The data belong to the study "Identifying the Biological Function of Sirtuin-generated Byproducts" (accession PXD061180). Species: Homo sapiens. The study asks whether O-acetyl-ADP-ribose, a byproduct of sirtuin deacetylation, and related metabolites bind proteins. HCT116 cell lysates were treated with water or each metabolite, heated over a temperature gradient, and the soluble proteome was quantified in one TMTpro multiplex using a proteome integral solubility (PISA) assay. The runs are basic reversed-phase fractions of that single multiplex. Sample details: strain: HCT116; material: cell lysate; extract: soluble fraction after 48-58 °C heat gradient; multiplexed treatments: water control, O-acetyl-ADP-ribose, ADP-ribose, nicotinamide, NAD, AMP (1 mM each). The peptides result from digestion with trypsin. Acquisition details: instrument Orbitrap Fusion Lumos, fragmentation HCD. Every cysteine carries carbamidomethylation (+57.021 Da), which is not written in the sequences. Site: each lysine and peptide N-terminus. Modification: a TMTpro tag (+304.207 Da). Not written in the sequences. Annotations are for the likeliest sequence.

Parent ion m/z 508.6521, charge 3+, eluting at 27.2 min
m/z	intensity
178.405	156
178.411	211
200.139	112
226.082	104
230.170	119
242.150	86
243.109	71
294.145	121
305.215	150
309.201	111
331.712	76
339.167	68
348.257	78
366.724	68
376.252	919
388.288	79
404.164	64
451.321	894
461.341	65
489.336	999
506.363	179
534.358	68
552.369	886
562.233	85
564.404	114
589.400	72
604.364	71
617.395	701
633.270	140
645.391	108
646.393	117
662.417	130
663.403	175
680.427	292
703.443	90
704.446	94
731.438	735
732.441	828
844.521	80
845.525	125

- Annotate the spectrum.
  {"451.321": "y1 +K", "552.369": "y2 +T", "680.427": "y3 +Q", "376.252": "b1 +A", "489.336": "b2 +L", "617.395": "b3 +Q", "731.438": "b4 +N", "844.521": "b5 +L", "534.358": "y2-H2O", "662.417": "y3-H2O", "663.403": "y3-NH3", "331.712": "y3-H2O 2+", "348.257": "a1", "461.341": "a2", "589.400": "a3", "703.443": "a4", "242.150": "LQ internal", "243.109": "QN internal", "305.215": "intact tag"}

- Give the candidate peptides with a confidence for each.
  ALQNLQTK (firm)

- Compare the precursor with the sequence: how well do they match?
  Calculated m/z: 508.6516; error: +1.1 ppm.

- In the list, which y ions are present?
  y1, y2 and y3.

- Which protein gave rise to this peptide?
  Vinculin (VCL, P18206), residues 469 to 476.

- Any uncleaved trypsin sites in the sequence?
  No site was missed.